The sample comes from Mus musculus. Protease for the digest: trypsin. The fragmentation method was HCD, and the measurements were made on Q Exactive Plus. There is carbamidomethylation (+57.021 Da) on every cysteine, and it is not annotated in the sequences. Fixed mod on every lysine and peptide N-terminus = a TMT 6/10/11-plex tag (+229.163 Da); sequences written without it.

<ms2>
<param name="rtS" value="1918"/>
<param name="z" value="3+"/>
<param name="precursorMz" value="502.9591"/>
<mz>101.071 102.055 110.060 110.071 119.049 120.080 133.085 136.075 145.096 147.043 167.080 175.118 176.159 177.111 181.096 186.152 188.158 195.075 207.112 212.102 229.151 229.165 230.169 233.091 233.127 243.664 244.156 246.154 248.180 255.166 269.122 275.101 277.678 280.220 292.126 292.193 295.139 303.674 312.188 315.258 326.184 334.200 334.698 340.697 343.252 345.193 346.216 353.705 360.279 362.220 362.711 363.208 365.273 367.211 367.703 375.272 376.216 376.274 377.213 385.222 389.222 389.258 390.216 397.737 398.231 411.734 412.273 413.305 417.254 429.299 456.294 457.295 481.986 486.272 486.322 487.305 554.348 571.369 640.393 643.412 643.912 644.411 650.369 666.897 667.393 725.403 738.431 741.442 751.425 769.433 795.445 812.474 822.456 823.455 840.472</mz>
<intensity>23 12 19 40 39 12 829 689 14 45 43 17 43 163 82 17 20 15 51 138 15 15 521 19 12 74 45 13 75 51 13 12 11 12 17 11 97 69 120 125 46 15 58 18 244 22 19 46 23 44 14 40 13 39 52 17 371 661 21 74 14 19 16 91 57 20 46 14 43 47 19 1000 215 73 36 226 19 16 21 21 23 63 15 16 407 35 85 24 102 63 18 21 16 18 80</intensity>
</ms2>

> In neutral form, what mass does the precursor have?
Take the m/z, subtract 1.00728, multiply what remains by 3, and you get 1505.855 Da.

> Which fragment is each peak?
Q immonium (101.071) | Y immonium (136.075) | internal-NP (212.102) | cleaved tag (230.169) | y2-NH3++ (244.156) | internal-YQ (292.126) | a1 (315.258) | y3++ (334.200) | b1 (343.252) | y1 (376.274) | y5-NH3++ (411.734) | a2 (429.299) | b2 (457.295) | y2-H2O (486.322) | y2-NH3 (487.305) | b3 (554.348) | y3-NH3 (650.369) | y3 (667.393) | y4 (738.431) | a5 (741.442) | b5-H2O (751.425) | b5 (769.433) | a6 (812.474) | b6-H2O (822.456) | b6 (840.472)

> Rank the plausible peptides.
INPNTAYQK (prob. 0.99)

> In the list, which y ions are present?
y1, y3 and y4.

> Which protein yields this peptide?
Serine/threonine-protein phosphatase 4 regulatory subunit 3A (Ppp4r3a, Q6P2K6), residues 56 to 64; it is shared, with other genes numbering 1.

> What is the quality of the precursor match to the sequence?
Theoretical m/z = 502.9609, thus error = -3.5 ppm.